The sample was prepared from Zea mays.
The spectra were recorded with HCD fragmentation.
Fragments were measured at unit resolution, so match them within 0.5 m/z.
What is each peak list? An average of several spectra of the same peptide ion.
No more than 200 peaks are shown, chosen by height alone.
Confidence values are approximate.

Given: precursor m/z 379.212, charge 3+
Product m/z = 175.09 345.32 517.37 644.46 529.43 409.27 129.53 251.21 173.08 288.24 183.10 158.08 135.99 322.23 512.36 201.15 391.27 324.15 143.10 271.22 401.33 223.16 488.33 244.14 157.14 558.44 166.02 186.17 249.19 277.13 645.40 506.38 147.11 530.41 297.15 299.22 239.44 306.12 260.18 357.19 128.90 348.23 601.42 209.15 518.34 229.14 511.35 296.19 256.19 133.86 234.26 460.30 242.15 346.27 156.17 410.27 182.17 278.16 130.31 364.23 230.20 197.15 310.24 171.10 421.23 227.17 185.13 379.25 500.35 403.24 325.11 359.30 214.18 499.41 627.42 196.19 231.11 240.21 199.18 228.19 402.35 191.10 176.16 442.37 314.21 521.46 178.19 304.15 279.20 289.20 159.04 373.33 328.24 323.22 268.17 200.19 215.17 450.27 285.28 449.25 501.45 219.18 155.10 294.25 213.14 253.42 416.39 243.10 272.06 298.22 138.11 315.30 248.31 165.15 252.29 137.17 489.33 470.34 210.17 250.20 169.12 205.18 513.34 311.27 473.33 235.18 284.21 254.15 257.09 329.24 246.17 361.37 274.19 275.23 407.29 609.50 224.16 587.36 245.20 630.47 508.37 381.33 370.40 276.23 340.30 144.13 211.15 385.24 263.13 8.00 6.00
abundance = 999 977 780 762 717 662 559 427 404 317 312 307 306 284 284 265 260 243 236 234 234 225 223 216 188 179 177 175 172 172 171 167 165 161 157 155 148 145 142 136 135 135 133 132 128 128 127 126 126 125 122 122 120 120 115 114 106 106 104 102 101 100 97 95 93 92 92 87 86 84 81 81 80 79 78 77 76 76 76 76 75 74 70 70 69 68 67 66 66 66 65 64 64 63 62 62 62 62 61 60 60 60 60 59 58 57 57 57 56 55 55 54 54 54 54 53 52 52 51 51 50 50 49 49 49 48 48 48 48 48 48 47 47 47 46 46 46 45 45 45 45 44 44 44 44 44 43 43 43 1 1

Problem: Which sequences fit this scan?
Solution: {"IHASPLGDGIR": 0.99}

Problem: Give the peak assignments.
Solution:
y_1: 175.09
y_2: 288.24
y_3: 345.32
y_4: 460.30
y_5: 517.37
y_6: 630.47
y_7²⁺: 364.23
b_2: 251.21
b_3: 322.23
b_4: 409.27
b_5: 506.38
b_6²⁺: 310.24
y_1-H2O: 157.14
y_2-NH3: 271.22
b_4-H2O: 391.27
b_5-H2O: 488.33
b_6-H2O: 601.42
a_2: 223.16
a_3: 294.25
b_4+i: 410.27
b_5-H2O+i: 489.33
y_5+i: 518.34